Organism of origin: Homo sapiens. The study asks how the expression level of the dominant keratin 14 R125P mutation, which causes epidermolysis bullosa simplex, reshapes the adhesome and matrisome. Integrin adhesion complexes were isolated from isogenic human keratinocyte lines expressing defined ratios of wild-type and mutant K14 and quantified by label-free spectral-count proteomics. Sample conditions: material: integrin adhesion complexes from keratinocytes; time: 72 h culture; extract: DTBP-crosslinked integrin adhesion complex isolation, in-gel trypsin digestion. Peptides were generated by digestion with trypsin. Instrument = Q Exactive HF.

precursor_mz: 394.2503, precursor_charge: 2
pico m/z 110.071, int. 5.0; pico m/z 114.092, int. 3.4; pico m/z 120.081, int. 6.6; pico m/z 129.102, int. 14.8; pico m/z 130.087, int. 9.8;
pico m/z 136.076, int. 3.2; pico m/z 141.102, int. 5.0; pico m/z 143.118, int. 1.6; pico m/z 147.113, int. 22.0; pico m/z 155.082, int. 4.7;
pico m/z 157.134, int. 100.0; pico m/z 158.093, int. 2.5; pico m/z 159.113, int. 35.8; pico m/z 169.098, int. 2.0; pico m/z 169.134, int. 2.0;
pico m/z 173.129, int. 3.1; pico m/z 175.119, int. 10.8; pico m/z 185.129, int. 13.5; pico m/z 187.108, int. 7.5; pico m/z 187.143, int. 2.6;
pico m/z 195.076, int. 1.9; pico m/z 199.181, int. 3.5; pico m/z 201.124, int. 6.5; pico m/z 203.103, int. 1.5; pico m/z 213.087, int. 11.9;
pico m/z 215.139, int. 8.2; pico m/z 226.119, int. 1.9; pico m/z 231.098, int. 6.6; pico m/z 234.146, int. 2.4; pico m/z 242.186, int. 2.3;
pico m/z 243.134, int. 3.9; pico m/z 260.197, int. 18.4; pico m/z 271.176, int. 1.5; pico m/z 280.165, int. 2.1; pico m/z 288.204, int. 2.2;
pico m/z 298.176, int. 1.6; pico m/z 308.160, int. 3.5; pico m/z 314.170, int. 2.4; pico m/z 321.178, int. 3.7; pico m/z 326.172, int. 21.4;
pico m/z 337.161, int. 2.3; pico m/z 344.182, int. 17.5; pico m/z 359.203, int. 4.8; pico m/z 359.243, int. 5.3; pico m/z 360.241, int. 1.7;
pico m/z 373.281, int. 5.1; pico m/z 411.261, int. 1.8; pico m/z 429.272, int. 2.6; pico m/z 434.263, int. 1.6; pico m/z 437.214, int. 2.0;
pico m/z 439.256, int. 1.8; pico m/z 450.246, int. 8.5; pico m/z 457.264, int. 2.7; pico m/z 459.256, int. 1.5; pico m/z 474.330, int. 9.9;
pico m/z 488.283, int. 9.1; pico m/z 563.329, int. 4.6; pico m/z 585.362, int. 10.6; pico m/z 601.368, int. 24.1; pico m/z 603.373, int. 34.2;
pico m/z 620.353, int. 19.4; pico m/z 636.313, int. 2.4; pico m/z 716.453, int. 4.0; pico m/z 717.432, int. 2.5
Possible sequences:
#1 AIETLIK (confidence 0.95)
Modifications: none; Chemical formula: C36H66N8O11; Monoisotopic mass: 786.4851 Da; Precursor error: +1.2 ppm; Intensity explained: 60%; Backbone bonds with an ion: 6 of 6; Neutral mass: 786.486 Da; Stretches of unproven order: none
Fragment matches:
157.134 a2
603.373 y5
147.113 y1
326.172 internal-IET-H2O
260.197 y2
344.182 internal-IET
129.102 y1-H2O
185.129 b2
213.087 internal-ET-H2O
585.362 y5-H2O
474.330 y4
130.087 y1-NH3
215.139 internal-TL
231.098 internal-ET
373.281 y3
716.453 y6
243.134 internal-IE
457.264 internal-IETL
187.143 internal-TL-CO
314.170 b3
242.186 y2-H2O
203.103 internal-ET-CO